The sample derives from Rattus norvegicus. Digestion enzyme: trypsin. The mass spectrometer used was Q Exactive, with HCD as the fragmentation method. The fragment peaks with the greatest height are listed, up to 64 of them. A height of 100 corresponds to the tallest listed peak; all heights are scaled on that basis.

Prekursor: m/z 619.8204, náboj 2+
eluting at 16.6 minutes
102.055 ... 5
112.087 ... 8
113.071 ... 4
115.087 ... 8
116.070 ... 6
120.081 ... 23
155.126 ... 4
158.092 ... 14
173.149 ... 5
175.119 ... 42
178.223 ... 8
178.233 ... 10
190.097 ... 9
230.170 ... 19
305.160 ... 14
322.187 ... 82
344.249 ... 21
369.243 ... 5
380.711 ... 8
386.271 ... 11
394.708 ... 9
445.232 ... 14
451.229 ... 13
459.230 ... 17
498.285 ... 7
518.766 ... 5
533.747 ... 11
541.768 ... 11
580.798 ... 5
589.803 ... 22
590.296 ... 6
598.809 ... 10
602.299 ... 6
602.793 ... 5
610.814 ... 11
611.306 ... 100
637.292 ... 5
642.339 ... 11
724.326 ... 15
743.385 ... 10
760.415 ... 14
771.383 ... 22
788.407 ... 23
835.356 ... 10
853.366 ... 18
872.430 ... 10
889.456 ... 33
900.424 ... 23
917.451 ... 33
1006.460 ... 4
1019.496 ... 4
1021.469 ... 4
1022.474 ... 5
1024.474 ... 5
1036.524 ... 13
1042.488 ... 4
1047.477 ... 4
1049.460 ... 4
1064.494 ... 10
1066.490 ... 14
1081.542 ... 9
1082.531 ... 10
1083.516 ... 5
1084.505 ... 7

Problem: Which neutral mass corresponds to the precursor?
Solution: 1237.626 Da [(m/z − 1.00728) × 2].

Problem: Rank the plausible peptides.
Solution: [+229.1629]-RESGEEFR, confident

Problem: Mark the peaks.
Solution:
  102.055 imm E
  112.087 imm R-NH3
  120.081 imm F
  158.092 y1-NH3+
  175.119 y1+
  230.170 whole tag
  305.160 y2-NH3+
  322.187 y2+
  386.271 b1+
  394.708 b5++
  451.229 y3+
  459.230 b6++
  498.285 b2-NH3+
  610.814 precursor-H2O++
  611.306 precursor-NH3++
  637.292 y5+
  642.339 b4-NH3+
  724.326 y6+
  760.415 a5+
  771.383 b5-NH3+
  788.407 b5+
  835.356 y7-H2O+
  853.366 y7+
  889.456 a6+
  900.424 b6-NH3+
  917.451 b6+

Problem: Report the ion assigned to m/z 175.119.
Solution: The peak at m/z 175.119 is y1+: the last residue (R), charge 1+.